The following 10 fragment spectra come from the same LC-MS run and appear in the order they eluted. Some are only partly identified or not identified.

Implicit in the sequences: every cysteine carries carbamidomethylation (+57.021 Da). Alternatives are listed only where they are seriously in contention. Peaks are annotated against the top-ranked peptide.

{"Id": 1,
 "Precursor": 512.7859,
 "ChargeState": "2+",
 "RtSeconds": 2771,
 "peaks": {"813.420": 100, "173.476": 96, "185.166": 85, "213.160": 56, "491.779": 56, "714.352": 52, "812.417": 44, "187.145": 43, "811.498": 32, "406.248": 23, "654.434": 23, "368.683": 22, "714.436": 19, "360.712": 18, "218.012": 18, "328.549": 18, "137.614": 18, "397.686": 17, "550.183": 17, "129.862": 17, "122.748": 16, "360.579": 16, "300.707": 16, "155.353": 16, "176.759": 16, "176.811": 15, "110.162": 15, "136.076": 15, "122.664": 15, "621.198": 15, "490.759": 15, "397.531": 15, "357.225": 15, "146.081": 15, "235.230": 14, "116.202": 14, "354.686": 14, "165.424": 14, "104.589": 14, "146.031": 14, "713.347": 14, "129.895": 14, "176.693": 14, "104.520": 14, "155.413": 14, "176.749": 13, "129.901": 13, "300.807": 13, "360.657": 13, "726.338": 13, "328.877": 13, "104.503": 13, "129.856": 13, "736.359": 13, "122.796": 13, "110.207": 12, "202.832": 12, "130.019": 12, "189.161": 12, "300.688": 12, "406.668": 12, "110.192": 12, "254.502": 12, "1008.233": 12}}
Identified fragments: no assignments
Sequences that fit: no reliable match

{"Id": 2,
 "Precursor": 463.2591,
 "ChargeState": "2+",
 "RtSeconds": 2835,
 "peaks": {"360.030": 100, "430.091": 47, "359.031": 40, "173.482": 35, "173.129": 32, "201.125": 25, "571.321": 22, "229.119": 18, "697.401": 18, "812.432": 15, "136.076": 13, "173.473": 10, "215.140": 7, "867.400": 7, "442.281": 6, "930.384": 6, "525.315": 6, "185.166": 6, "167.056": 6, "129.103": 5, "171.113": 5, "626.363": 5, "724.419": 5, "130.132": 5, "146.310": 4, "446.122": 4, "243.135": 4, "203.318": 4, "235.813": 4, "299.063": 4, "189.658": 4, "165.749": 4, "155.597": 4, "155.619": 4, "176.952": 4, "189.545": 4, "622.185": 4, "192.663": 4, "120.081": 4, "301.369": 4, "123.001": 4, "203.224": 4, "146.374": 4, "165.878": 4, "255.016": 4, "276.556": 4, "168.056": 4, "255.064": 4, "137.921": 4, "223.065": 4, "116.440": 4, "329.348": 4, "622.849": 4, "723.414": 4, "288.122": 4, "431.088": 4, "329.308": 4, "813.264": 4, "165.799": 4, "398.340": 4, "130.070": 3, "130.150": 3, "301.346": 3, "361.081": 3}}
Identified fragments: no assignments
Sequences that fit: no confident match

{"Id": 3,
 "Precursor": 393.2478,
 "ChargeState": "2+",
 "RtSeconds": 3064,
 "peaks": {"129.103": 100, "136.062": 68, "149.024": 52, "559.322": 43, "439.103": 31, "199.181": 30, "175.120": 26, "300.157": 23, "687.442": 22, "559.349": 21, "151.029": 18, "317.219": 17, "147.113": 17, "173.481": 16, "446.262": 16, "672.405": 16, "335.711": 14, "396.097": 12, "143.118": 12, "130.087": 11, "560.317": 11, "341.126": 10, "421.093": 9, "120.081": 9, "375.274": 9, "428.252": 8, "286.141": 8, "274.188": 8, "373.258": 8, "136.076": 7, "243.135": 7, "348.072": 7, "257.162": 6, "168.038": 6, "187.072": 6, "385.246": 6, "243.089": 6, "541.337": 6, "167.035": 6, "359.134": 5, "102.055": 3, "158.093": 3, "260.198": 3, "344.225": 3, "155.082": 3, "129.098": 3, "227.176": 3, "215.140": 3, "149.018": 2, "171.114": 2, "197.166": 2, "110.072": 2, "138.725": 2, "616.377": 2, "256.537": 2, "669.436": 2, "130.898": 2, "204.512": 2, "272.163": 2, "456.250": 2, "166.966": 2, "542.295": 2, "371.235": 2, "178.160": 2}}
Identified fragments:
immonium E	102.055
y1-NH3+	158.093
y1+	175.120
a2+	199.181
b2+	227.176
y2-NH3+	257.162
y2+	274.188
y3+	373.258
y5-NH3+	542.295
y5+	559.322
y6+	672.405
Sequences that fit:
1. LLGEVVR 75%

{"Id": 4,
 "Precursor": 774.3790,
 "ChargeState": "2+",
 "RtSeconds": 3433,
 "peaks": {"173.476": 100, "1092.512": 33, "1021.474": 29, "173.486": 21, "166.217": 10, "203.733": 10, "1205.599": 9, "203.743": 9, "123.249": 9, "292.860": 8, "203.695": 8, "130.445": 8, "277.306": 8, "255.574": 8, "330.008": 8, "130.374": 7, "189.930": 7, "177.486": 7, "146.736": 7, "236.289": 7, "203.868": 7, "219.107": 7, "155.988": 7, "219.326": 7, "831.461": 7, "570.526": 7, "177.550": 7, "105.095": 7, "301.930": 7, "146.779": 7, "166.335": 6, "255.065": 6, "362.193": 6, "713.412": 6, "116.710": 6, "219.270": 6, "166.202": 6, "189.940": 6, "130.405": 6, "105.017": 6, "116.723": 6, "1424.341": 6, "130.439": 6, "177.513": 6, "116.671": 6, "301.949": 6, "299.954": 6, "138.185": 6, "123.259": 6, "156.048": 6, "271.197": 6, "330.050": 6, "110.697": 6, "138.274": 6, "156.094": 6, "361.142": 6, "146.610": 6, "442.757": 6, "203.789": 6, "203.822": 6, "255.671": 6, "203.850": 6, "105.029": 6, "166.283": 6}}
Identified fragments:
y10+	1021.474
y11+	1092.512
y12+	1205.599
Sequences that fit:
1. EAAALAGLSGSDLCGR 60%

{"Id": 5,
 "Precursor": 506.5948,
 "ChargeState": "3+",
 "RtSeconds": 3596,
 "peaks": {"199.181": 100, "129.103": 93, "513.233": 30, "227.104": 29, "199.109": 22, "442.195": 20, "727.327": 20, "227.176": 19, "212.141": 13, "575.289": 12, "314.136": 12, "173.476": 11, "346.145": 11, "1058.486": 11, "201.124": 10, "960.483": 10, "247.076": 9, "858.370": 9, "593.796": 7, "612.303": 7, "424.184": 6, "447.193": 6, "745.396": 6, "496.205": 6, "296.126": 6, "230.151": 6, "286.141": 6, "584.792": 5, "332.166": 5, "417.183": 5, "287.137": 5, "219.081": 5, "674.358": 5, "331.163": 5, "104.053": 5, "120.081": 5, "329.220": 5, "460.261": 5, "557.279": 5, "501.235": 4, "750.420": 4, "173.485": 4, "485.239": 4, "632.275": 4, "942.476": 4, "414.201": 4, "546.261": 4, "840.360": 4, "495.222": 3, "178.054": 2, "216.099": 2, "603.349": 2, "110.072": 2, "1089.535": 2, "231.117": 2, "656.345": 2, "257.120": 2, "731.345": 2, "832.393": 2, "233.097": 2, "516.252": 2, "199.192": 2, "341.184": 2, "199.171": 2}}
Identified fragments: no assignments
Sequences that fit: no peptide assigned

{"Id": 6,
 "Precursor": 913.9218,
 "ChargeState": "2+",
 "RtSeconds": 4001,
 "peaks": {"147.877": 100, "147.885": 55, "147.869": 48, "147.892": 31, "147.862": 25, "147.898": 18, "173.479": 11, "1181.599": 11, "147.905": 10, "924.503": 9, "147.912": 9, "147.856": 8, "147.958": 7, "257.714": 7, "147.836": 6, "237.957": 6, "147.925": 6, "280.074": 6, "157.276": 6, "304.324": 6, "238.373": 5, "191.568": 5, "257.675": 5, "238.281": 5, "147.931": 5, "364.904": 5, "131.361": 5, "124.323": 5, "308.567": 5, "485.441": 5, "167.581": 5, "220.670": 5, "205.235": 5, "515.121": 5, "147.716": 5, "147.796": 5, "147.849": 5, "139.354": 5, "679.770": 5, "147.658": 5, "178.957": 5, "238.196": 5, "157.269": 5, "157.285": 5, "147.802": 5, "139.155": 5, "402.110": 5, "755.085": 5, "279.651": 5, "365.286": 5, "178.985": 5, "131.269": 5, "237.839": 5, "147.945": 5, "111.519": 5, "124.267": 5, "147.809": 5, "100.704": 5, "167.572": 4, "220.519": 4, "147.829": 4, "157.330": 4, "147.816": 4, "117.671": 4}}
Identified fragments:
y8+	924.503
y11+	1181.599
Sequences that fit:
1. EVCEGAAADGPVSFVYR 60%

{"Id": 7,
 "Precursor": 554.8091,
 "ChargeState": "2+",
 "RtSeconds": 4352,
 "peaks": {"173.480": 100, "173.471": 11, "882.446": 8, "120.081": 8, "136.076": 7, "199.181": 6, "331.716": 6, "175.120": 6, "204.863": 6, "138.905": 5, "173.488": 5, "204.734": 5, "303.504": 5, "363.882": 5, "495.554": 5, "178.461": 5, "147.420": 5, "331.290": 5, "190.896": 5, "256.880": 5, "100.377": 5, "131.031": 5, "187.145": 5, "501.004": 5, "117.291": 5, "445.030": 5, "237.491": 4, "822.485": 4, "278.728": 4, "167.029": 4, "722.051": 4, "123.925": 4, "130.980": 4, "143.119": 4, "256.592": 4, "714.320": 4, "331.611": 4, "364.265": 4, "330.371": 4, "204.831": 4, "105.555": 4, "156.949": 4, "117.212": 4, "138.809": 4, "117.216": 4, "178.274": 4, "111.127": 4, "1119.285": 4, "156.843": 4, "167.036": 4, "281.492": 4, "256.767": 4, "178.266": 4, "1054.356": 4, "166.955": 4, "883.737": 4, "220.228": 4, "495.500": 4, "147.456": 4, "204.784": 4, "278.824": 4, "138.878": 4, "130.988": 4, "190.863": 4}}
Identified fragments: no assignments
Sequences that fit: unidentified

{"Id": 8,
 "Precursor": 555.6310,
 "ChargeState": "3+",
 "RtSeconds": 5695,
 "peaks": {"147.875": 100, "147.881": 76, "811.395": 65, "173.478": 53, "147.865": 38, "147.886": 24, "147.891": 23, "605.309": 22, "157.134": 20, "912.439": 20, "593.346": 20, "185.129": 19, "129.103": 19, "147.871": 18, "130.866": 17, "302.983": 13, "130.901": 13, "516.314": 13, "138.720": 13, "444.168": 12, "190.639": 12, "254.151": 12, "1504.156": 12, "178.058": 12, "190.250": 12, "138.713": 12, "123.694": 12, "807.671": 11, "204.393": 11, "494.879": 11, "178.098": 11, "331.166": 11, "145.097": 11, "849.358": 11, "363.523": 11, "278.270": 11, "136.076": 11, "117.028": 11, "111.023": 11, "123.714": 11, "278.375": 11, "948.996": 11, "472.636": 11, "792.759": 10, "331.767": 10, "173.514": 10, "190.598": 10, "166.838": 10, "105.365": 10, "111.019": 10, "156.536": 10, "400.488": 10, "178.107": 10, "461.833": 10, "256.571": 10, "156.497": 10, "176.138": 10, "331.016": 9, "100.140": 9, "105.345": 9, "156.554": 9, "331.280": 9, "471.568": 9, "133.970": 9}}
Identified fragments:
a2+	157.134
b2+	185.129
y10++	605.309
y6+	811.395
y7+	912.439
Sequences that fit:
1. ALASLPSLTPLEHCR 65%

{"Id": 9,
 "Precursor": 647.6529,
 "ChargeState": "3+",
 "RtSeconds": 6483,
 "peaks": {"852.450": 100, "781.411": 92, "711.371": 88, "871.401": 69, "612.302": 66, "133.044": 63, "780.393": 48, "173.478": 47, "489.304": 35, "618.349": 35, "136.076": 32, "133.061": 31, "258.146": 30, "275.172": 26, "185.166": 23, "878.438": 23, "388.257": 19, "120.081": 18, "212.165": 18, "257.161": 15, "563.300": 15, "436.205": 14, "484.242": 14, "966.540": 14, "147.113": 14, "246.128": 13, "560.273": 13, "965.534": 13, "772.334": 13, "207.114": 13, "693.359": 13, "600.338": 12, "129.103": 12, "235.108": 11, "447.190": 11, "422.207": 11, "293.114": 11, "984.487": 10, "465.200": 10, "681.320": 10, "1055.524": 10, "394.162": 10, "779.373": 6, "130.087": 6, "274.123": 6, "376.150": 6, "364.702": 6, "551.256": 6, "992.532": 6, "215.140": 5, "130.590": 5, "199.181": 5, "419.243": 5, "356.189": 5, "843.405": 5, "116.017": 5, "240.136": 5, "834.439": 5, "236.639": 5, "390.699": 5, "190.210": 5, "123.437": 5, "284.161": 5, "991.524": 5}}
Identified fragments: no assignments
Sequences that fit: unidentified

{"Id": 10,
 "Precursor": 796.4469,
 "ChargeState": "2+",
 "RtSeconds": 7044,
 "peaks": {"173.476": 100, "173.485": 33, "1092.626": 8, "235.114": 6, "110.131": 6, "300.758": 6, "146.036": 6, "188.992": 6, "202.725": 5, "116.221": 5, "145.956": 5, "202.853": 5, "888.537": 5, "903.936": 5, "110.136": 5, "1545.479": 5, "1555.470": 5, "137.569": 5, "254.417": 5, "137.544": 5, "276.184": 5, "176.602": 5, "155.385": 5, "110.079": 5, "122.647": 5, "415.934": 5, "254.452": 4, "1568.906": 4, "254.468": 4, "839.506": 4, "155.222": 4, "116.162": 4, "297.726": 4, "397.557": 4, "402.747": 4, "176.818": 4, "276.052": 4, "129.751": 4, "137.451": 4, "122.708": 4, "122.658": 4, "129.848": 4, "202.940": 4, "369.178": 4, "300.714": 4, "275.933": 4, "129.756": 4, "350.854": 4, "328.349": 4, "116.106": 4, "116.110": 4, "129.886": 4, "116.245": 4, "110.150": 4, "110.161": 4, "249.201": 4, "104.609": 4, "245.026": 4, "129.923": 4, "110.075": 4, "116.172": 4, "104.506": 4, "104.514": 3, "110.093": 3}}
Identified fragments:
b4-H2O+	369.178
y7+	888.537
y9+	1092.626
Sequences that fit:
1. ISDALGFPLNLLYR 50%

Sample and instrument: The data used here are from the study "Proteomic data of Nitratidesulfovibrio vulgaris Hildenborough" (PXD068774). The sample derives from Nitratidesulfovibrio vulgaris str. Hildenborough. Recorded for this sample: strain: Hildenborough DSM 644; material: whole cell pellet; treatment: no sulfamethoxazole; dose: 0 µM; medium: hydrogen, acetate, sulfate; time: day 31, late stationary phase; extract: tryptic digest of crude extract. Protein digestion was performed with trypsin. How were the spectra acquired? On Orbitrap Fusion, using HCD.